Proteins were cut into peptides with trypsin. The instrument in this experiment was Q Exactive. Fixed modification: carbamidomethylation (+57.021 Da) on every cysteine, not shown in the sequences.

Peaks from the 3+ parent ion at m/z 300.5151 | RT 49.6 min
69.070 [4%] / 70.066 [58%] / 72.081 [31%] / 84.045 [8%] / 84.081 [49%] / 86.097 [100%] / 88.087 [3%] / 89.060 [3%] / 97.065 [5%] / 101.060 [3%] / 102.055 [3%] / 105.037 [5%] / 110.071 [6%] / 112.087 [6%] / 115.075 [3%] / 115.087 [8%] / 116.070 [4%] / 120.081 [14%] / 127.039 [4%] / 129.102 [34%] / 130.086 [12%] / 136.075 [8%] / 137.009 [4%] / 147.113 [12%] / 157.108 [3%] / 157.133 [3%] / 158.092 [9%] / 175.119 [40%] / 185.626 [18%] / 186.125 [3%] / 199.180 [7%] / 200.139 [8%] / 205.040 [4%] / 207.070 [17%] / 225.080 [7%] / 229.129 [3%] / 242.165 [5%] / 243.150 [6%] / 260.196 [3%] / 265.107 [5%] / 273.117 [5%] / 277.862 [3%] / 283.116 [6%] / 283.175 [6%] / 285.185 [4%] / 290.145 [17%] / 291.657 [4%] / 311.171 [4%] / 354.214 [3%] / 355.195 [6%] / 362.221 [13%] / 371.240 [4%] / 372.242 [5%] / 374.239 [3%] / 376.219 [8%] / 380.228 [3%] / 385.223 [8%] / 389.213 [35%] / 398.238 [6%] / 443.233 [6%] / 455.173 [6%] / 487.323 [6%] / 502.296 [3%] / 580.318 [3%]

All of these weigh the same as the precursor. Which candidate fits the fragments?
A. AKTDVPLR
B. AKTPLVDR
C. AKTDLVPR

B fits best.

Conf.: firm
Peaks accounted for: y1 175.119 | y2 290.145 | y3 389.213 | y4 502.296 | b2 200.139 | b4 398.238 | y1-H2O 157.108 | y1-NH3 158.092 | y2-NH3 273.117 | b3-H2O 283.175 | b4-H2O 380.228 | immonium P 70.066 | immonium V 72.081 | immonium K-NH3 84.081 | immonium L/I 86.097 | immonium R-NH3 112.087